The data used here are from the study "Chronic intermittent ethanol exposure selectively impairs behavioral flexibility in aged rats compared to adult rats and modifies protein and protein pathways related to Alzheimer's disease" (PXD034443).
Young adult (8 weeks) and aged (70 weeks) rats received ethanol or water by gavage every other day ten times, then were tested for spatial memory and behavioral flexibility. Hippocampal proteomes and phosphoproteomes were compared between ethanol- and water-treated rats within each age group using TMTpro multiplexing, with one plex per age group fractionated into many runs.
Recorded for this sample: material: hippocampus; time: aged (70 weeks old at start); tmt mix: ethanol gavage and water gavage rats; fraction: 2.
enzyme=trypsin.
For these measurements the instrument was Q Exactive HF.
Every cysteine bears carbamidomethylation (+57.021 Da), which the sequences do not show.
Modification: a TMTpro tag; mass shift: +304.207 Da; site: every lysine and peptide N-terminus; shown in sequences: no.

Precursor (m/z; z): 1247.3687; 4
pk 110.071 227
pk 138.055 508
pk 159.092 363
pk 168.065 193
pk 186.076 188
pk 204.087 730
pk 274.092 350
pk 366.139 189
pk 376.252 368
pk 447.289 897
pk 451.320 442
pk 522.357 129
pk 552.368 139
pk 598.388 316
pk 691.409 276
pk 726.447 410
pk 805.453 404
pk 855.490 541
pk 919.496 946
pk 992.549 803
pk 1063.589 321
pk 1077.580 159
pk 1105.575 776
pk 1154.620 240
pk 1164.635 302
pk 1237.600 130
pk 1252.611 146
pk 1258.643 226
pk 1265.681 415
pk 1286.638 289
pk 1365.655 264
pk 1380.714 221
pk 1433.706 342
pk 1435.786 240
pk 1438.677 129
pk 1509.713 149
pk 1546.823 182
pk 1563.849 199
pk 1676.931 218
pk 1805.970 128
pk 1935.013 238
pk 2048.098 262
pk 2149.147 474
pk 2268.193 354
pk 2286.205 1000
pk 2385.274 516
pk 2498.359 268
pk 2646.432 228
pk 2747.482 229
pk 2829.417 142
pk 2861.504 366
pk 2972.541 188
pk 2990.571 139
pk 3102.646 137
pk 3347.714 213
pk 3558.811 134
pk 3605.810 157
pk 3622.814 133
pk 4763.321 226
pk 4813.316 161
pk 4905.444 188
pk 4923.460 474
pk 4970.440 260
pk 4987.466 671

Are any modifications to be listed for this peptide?
Yes, modified as follows: oxidation on M8.

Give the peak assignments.
y1 451.320
y2 598.388
y3 726.447
y4 855.490
y5 992.549
y6 1063.589
y7 1164.635
y8 1265.681
y10 1435.786
y11 1563.849
y12 1676.931
y13 1805.970
y14 1935.013
y15 2048.098
y16 2149.147
y17 2286.205
y18 2385.274
y19 2498.359
y22 2861.504
y24 3102.646
y29 3605.810
b1 376.252
b2 447.289
b4 691.409
b5 805.453
b6 919.496
b7 1105.575
b8 1252.611
b10 1438.677
b11 1509.713
y11-NH3 1546.823
y17-H2O 2268.193
y23-NH3 2972.541
a7 1077.580
imm(H) 110.071
imm(W) 159.092

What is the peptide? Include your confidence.
AAPFNNWM(ox)EGAMEDLQDTFIVHTIEEIQGLTTAHEQFK 99%

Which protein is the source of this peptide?
Alpha-actinin-1 (Actn1, Q9Z1P2), residues 518 to 555.

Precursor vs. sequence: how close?
The calculated m/z comes out at 1247.3698, for an error of -0.9 ppm.